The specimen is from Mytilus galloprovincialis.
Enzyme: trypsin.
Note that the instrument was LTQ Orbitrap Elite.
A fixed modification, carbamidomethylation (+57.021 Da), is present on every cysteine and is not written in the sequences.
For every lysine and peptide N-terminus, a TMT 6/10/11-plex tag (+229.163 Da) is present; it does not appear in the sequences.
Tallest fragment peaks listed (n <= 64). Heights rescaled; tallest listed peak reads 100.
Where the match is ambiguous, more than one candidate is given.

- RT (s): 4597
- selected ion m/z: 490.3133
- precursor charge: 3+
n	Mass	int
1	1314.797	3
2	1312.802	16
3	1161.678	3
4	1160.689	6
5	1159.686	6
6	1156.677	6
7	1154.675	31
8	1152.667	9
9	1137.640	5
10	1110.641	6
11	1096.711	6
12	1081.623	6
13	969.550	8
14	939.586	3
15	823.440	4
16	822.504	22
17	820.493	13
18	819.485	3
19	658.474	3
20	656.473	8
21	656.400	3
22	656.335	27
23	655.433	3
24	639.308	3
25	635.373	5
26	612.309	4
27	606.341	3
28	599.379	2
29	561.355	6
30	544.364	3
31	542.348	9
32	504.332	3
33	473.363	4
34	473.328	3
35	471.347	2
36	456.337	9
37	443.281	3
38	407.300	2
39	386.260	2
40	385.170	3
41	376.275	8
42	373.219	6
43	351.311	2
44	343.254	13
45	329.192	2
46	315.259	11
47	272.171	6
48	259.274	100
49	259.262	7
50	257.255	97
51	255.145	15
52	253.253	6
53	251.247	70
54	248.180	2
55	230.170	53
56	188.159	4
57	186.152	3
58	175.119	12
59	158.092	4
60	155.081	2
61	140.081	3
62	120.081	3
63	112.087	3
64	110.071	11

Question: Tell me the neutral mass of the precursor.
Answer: Computed: 1467.918 Da. Method: (m/z − 1.00728) × 3.

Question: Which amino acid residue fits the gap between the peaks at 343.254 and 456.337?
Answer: The residue matching the gap of 113.083 is leucine or isoleucine (L/I), residue mass 113.084.

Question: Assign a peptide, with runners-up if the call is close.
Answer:
- LLKPGETPR - 0.99

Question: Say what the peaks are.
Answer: R-NH3 immonium = 112.087 | y1-NH3 = 158.092 | y1 = 175.119 | cleaved tag = 230.170 | y2-NH3 = 255.145 | y2 = 272.171 | a1 = 315.259 | b1 = 343.254 | y3 = 373.219 | b3++ = 407.300 | b2 = 456.337 | b7++ = 599.379 | y6-NH3 = 639.308 | y6 = 656.335 | b6 = 1096.711

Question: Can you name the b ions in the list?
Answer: b1, b2, b3, b6 and b7.

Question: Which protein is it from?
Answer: Membrane-associated progesterone receptor component (MGAL_10B000244, A0A8B6CVA6), residues 164 to 172.

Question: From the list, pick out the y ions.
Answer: y1, y2, y3 and y6.

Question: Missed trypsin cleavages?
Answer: There are none.